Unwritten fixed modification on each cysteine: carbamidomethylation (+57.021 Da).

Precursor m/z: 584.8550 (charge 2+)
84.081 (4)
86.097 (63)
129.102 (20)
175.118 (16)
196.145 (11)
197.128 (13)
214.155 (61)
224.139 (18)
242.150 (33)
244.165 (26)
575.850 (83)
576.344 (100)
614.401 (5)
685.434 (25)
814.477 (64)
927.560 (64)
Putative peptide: QLIEATRLPK
P(correct): 0.99
Lower-ranked matches: none close
Modified residues: none | Chemical formula: C52H93N15O15 | Calculated mass: 1167.6976 Da | Precursor mass error: -1.8 ppm | Cleavages seen: 5 of 9 | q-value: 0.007 | Observed mass: 1167.695 Da | Stretches of unproven order: Q1-L2, T6-L8, P9-K10
Annotation:
ion	m/z
imm(K-NH3)	84.081
imm(L/I)	86.097
y1-H2O	129.102
a2	214.155
b2-H2O	224.139
b2	242.150
y2	244.165
precursor-H2O^2	575.850
precursor-NH3^2	576.344
y5	614.401
y6	685.434
y7	814.477
y8	927.560

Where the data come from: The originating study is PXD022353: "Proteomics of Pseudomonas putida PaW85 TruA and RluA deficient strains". Organism(s): Pseudomonas putida KT2440. Conditions of this sample: strain: PaW85 (KT2440 isogenic); material: whole cells; genotype: truA deletion; medium: M9 glucose + casamino acids; time: mid-log phase. The enzyme used for digestion was trypsin. Spectrometer: LTQ Orbitrap XL.